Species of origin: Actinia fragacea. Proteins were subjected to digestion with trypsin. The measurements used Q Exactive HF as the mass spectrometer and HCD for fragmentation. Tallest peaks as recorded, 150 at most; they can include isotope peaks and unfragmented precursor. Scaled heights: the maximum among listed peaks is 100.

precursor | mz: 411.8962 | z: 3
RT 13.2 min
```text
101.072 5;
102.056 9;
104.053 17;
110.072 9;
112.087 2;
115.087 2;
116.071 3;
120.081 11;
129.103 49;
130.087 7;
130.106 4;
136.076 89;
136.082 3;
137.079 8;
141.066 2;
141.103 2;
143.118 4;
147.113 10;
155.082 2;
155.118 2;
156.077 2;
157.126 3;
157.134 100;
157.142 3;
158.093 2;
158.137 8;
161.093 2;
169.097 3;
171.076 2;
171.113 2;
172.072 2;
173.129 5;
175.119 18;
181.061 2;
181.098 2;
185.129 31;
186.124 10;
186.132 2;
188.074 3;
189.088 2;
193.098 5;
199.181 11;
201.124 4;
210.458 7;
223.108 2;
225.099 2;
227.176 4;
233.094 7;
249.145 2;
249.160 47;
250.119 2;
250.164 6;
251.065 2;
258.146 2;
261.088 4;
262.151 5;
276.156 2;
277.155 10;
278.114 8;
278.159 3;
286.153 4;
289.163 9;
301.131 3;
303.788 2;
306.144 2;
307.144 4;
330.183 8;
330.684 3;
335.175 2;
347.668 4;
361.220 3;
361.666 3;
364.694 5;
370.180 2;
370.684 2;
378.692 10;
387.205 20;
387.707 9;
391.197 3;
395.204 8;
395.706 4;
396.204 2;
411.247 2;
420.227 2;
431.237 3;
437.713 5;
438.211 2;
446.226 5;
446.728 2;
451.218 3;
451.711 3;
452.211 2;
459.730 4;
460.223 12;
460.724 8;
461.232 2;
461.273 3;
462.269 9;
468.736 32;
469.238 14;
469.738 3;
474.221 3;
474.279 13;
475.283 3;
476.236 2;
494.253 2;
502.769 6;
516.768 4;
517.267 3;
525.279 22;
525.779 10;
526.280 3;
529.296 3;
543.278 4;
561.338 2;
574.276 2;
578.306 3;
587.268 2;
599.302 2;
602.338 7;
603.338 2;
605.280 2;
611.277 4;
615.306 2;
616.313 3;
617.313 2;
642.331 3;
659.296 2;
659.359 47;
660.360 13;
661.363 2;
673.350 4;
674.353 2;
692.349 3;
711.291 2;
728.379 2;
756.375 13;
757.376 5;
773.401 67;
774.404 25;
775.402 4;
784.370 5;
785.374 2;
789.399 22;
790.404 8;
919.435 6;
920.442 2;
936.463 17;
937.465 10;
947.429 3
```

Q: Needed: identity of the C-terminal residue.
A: Arginine (R)

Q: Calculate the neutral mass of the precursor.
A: The calculation (m/z − 1.00728) × 3 returns 1232.667 Da.

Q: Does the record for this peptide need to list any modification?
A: Yep: carbamidomethylation on K8.

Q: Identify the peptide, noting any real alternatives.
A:
  ALLYNGQK[Carbamidomethyl]NR - good

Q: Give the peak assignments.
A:
m/z 101.072: Q immonium
m/z 112.087: R-NH3 immonium
m/z 136.076: Y immonium
m/z 137.079: Y immonium M+1
m/z 157.134: a2
m/z 158.093: y1-NH3
m/z 158.137: a2 M+1
m/z 172.072: int NG
m/z 175.119: y1
m/z 185.129: b2
m/z 186.132: b2 M+1
m/z 199.181: int LL-CO
m/z 227.176: int LL
m/z 249.160: int LY-CO
m/z 250.119: int YN-CO
m/z 250.164: int LY-CO M+1
m/z 277.155: int LY
m/z 278.114: int YN
m/z 278.159: int LY M+1
m/z 289.163: y2
m/z 330.183: y5 2+
m/z 330.684: y5 2+ M+1
m/z 378.692: y6-NH3 2+
m/z 387.205: y6 2+
m/z 387.707: y6 2+ M+1
m/z 391.197: int LYN
m/z 460.223: y7-NH3 2+
m/z 460.724: y7-NH3 2+ M+1
m/z 461.273: b4
m/z 468.736: y7 2+
m/z 469.238: y7 2+ M+1
m/z 469.738: y7 2+ M+2
m/z 474.279: y3
m/z 475.283: y3 M+1
m/z 516.768: y8-NH3 2+
m/z 517.267: y8-NH3 2+ M+1
m/z 525.279: y8 2+
m/z 525.779: y8 2+ M+1
m/z 526.280: y8 2+ M+2
m/z 602.338: y4
m/z 603.338: y4 M+1
m/z 642.331: y5-NH3
m/z 659.359: y5
m/z 660.360: y5 M+1
m/z 661.363: y5 M+2
m/z 756.375: y6-NH3
m/z 757.376: y6-NH3 M+1
m/z 773.401: y6
m/z 774.404: y6 M+1
m/z 775.402: y6 M+2
m/z 919.435: y7-NH3
m/z 920.442: y7-NH3 M+1
m/z 936.463: y7
m/z 937.465: y7 M+1